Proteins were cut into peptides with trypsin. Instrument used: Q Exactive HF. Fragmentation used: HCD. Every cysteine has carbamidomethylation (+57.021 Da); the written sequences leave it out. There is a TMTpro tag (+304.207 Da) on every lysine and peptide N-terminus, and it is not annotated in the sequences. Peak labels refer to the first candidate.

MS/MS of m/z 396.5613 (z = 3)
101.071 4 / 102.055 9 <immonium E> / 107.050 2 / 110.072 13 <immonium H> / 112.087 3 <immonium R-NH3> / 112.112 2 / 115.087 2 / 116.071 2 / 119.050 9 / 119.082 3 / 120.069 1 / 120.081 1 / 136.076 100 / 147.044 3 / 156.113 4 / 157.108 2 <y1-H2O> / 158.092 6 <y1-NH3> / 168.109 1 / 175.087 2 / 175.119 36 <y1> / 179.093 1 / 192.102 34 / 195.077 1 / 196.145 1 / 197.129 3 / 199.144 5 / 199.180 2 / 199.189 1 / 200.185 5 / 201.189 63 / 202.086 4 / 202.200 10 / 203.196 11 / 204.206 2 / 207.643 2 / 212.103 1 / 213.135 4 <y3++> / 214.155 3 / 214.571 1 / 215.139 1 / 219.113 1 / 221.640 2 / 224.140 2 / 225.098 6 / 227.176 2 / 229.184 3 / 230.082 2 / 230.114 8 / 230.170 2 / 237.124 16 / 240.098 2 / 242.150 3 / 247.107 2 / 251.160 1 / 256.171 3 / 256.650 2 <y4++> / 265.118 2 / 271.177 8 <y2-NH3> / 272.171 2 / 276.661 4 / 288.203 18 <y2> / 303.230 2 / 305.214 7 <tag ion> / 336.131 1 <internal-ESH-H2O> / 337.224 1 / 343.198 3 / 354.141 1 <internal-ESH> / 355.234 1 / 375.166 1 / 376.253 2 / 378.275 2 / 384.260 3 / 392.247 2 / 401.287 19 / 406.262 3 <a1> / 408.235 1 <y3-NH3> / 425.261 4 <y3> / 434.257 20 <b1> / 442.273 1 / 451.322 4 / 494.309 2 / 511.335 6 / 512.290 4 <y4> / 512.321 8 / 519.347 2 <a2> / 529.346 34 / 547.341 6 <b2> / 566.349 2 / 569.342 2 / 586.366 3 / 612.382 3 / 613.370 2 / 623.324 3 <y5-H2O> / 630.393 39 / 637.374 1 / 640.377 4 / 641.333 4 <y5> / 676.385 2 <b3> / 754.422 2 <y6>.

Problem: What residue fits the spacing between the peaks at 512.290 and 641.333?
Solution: Difference 129.043, in line with glutamate (E) (residue mass 129.043).

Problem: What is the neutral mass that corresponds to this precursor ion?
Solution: Evaluating 3 × (m/z − 1.00728) gives 1186.662 Da.

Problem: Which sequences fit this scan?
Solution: ELESHIR
Confidence: confident

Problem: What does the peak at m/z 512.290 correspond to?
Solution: The ion at m/z 512.290 is y4, corresponding to the last 4 residues (SHIR), charge 1+.